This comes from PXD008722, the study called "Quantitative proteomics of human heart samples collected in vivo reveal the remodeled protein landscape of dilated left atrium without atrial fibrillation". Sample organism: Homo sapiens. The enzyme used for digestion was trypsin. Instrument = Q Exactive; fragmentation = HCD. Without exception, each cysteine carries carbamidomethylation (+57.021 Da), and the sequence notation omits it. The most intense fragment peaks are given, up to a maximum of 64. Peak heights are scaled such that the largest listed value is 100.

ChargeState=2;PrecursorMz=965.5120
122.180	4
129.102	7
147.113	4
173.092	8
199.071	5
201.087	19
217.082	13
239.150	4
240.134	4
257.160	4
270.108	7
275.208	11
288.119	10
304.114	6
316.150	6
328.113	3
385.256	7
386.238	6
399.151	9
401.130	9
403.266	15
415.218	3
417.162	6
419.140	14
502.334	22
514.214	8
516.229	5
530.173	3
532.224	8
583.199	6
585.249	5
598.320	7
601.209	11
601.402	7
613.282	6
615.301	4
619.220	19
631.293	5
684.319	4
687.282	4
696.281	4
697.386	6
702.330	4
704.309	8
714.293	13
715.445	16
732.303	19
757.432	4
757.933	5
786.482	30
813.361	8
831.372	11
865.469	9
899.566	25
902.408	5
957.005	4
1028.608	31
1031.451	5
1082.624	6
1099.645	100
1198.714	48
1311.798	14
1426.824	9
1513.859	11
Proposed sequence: AESESDLVAEIANVVQKK
Probability correct: 99%
Not ruled out: n/a
Elemental formula: C82H140N22O31
Calculated mass: 1929.0055 Da
Precursor mass error: +2.1 ppm
Share of listed intensity explained: 85%
Backbone bonds with an ion: 16 of 17
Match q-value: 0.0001
Protein match: Peptidyl-glycine alpha-amidating monooxygenase (PAM, P19021)
Location: 416-433
Taxon: Homo sapiens
Measured neutral mass: 1929.009 Da
Marked peaks:
- y10, 1099.645
- y11, 1198.714
- y9, 1028.608
- y7, 786.482
- y8, 899.566
- y4, 502.334
- b2, 201.087
- b7, 732.303
- b6, 619.220
- y6, 715.445
- y3, 403.266
- internal-SESD, 419.140
- y12, 1311.798
- internal-ES, 217.082
- b7-H2O, 714.293
- b8, 831.372
- b6-H2O, 601.209
- y2, 275.208
- y14, 1513.859
- b3, 288.119
- b4-H2O, 399.151
- y13, 1426.824
- y16²⁺, 865.469
- a2, 173.092
- b8-H2O, 813.361
- a7, 704.309
- b3-H2O, 270.108
- y3-H2O, 385.256
- y1-H2O, 129.102
- y5, 601.402
- internal-SDL, 316.150
- y10-NH3, 1082.624
- internal-SES, 304.114
- b4, 417.162
- y3-NH3, 386.238
- b10, 1031.451
- b9, 902.408
- internal-ES-H2O, 199.071
- y14²⁺+i, 757.933
- y1, 147.113
- internal-QK, 257.160
- y14²⁺, 757.432
- internal-SDLV, 415.218